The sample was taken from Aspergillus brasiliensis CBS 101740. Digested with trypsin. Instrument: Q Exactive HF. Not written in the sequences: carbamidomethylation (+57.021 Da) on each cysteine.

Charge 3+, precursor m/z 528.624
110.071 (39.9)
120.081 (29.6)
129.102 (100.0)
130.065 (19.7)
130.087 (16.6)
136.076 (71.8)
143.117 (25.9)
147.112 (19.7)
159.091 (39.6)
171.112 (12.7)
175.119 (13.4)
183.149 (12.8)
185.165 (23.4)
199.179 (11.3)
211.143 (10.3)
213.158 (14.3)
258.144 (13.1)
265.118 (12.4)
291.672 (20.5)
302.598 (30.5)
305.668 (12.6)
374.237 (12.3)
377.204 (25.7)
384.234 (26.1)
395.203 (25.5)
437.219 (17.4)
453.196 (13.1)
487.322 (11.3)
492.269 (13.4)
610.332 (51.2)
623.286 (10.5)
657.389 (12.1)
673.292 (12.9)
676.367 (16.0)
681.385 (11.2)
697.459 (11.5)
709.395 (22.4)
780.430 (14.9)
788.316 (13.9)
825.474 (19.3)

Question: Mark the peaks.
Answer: 129.102 [y1-H2O], 610.332 [b5], 159.091 [imm. W], 384.234 [b3], 377.204 [y3], 709.395 [b6], 147.112 [y1], 130.087 [y1-NH3], 676.367 [y5], 780.430 [b7], 258.144 [y2-H2O], 305.668 [b5(2+)]

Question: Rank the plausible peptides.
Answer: LRNPEVAQWITEK
Confidence in the match: 99%